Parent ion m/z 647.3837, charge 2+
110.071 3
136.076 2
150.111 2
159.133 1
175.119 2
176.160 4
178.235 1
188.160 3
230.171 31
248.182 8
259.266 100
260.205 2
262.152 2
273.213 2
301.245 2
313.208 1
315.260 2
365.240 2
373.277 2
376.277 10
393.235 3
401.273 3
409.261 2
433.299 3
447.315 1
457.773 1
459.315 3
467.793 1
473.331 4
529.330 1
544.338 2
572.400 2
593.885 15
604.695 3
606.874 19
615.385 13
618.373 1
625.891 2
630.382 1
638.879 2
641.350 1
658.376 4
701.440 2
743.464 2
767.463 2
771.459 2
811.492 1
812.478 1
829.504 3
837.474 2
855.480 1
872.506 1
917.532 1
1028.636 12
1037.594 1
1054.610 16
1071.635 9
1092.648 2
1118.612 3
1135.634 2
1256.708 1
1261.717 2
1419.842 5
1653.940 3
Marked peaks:
* 376.28 = y1+
* 837.47 = y5+
* 544.34 = b3+
* 658.38 = b4+
* 771.46 = b5+
* 459.32 = y2-CH4SO+
* 572.40 = y3-CH4SO+
* 641.35 = b4-NH3+
* 630.38 = a4+
* 743.46 = a5+
* 615.39 = precursor-CH4SO++
* 638.88 = precursor-NH3++
* 230.17 = whole tag
Call: [+229.1629]-NISNLM[+15.9949]K[+229.1629]
Probability: 0.90
Formula: C50[13C]8H102N12[15N]2O16S
Calculated monoisotopic mass: 1292.7528 Da
Precursor error: +0.0 ppm
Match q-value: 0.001
Protein: ESX secretion system protein YueB (yueB, O32101)
Location: 665-671
Measured neutral mass: 1292.753 Da
Residues whose order the peaks leave open: N1-I2

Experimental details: The sample analysed here came from Bacillus subtilis PY79. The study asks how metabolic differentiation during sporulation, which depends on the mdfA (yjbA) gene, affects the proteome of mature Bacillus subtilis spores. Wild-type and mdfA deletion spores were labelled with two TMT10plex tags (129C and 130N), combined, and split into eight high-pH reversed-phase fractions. Sample details: strain: PY79; material: mature spores; extract: high pH reversed-phase peptide fraction; fraction: 4. The enzyme used for digestion was trypsin. The measurements were made on Orbitrap Fusion.